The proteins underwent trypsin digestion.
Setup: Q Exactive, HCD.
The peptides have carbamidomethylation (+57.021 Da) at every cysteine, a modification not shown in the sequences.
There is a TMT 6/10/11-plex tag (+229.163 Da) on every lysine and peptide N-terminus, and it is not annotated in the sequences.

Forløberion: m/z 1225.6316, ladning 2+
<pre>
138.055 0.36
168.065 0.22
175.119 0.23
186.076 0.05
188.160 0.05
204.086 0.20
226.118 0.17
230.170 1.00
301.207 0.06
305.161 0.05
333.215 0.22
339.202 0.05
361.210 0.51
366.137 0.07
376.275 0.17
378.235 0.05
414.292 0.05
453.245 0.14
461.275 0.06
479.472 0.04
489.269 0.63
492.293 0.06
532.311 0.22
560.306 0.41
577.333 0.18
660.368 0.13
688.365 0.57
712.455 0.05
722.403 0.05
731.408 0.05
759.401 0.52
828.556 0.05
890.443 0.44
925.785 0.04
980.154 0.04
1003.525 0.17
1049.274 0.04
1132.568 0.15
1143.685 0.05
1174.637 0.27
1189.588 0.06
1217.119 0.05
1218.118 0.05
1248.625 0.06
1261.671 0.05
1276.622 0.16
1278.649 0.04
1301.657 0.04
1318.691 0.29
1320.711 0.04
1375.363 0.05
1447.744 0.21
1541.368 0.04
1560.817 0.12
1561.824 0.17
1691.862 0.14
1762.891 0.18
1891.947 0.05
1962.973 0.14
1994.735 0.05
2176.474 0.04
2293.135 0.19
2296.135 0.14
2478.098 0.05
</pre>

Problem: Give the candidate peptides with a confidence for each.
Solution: MQAQAMLEGSPQLNMVGLFR, probability 99%

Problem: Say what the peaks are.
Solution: y1 (175.119), internal PQ (226.118), intact tag (230.170), y2-NH3 (305.161), a1 (333.215), internal PQL (339.202), b1 (361.210), internal PQLN (453.245), a2 (461.275), b2 (489.269), y4 (492.293), a3 (532.311), b3 (560.306), a4 (660.368), b4 (688.365), y6 (722.403), a5 (731.408), b5 (759.401), b6 (890.443), b7 (1003.525), b8 (1132.568), y10 (1174.637), b9 (1189.588), parent-NH3++ (1217.119), a10 (1248.625), y11 (1261.671), b10 (1276.622), y12-NH3 (1301.657), y12 (1318.691), y13 (1447.744), y14 (1560.817), y14 M+1 (1561.824), y15 (1691.862), y16 (1762.891)

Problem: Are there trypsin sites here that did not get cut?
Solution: No missed sites.

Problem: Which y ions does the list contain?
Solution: y1, y4, y6, y10, y11, y12, y13, y14, y15 and y16.

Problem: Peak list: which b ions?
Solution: b1, b2, b3, b4, b5, b6, b7, b8, b9 and b10.

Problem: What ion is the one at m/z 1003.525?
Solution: m/z: 1003.525 | Ion: b7 | Description: the first 7 residues (MQAQAML), charge 1+